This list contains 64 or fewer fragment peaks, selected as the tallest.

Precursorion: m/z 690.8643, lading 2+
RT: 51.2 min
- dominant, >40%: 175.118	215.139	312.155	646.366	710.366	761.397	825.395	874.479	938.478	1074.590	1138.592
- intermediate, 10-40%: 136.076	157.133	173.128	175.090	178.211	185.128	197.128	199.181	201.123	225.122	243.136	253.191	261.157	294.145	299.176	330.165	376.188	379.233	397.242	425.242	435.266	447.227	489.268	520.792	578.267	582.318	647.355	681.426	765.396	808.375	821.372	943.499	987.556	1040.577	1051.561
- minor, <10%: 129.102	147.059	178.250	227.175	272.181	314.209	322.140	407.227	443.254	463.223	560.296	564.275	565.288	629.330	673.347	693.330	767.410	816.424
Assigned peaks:
| m/z | ion |
|---|---|
| 825.40 | y6 |
| 215.14 | a2 |
| 761.40 | y6-CH4SO |
| 874.48 | y7-CH4SO |
| 938.48 | y7 |
| 1074.59 | y9-CH4SO |
| 175.12 | y1 |
| 1138.59 | y9 |
| 312.16 | b3-H2O |
| 646.37 | y5-CH4SO |
| 710.37 | y5 |
| 173.13 | internal LS-CO |
| 243.14 | b2 |
| 425.24 | b4-H2O |
| 201.12 | internal LS |
| 225.12 | b2-H2O |
| 330.17 | b3 |
| 1051.56 | y8 |
| 435.27 | y3 |
| 199.18 | internal LL-CO |
| 808.38 | y6-NH3 |
| 565.29 | y4-NH3 |
| 693.33 | y5-NH3 |
| 443.25 | b4 |
| 227.18 | internal LL |
| 314.21 | internal LSL |
Assignment: ELSLLDQM[+15.9949]FIR
Conf.: firm, 99%
Alternative assignments: none
Modified residues: oxidation on M8 | Elemental formula: C61H101N15O19S | Calculated monoisotopic mass: 1379.7119 Da | Intensity explained: 68% | Cleavages seen: 7 of 10 | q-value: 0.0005 | Neutral mass: 1379.714 Da | Order taken from the database: E1-L2, Q7-M8, F9-I10

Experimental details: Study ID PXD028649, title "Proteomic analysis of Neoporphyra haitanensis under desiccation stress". The sample derives from Pyropia haitanensis. Digestion protease: trypsin. Mass spectrometer: Orbitrap Fusion Lumos. Fragmentation method: HCD.